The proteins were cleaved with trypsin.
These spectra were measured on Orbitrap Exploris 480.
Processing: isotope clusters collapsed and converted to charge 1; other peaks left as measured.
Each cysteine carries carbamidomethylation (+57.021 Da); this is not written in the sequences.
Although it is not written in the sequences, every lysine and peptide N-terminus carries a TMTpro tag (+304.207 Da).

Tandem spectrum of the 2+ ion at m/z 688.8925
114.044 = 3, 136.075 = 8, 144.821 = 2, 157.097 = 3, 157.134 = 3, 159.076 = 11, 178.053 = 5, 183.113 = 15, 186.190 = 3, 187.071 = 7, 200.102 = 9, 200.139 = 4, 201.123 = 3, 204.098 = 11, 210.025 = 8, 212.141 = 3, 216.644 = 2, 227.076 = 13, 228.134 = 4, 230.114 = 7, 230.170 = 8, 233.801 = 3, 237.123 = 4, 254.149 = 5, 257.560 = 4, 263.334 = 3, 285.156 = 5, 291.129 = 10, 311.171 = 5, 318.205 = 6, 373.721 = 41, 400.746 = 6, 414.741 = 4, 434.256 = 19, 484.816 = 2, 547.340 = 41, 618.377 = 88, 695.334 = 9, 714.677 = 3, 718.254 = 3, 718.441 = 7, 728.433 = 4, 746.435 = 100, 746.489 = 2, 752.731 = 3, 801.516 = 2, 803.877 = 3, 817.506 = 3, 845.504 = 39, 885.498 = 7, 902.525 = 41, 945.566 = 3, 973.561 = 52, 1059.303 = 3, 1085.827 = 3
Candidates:
* EIAQVGAISAN (prob. 99%)
PTMs: only the fixed ones; Error: +5.3 ppm; Explained intensity: 73%; Bonds covered: 9 of 10; Observed mass: 1375.770 Da; Peptide ends: one end was not made by the enzyme
Assigned peaks:
ion	m/z
internal VG	157.097
internal SA	159.076
internal IS-H2O	183.113
y2-NH3	187.071
internal AQ	200.102
internal QV-CO	200.139
internal IS	201.123
y2	204.098
internal QV	228.134
internal QVG	285.156
y3	291.129
b1	434.256
b2	547.340
b3	618.377
a4	718.441
b4	746.435
a5	817.506
b5	845.504
b6-NH3	885.498
b6	902.525
a7	945.566
b7	973.561